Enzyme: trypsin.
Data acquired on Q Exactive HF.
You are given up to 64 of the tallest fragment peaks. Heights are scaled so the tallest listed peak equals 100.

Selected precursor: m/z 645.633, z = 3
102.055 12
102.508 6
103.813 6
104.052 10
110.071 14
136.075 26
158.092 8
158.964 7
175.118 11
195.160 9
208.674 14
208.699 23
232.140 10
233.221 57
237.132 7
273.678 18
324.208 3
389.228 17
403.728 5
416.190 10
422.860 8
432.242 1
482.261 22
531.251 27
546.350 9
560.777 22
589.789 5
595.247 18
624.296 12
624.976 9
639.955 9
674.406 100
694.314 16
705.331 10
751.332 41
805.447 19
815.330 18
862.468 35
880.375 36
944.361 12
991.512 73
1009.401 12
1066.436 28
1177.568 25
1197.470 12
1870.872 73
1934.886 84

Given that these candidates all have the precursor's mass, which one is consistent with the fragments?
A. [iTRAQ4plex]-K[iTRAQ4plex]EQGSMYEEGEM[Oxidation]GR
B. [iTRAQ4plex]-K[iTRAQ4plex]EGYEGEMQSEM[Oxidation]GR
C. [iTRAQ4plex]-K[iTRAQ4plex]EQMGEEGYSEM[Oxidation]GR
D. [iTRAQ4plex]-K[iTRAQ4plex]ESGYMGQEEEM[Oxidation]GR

Option C: [iTRAQ4plex]-K[iTRAQ4plex]EQMGEEGYSEM[Oxidation]GR. b and y ions matched: 5 for A, 5 for B, 13 for C and 4 for D.

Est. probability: 0.99
Matched peaks:
- imm(E), 102.06
- imm(M), 104.05
- imm(Y), 136.08
- y1-NH3, 158.09
- y1, 175.12
- y2, 232.14
- b2++, 273.68
- y5-CH4SO, 531.25
- b2, 546.35
- b7++, 560.78
- y5, 595.25
- precursor-CH4SO+++, 624.30
- precursor-NH3+++, 639.96
- b3, 674.41
- y6-CH4SO, 694.31
- b10-H2O++, 705.33
- y7-CH4SO, 751.33
- b4, 805.45
- y7, 815.33
- b5, 862.47
- y8-CH4SO, 880.38
- y8, 944.36
- b6, 991.51
- y10-CH4SO, 1066.44
- b8, 1177.57
- precursor, 1934.89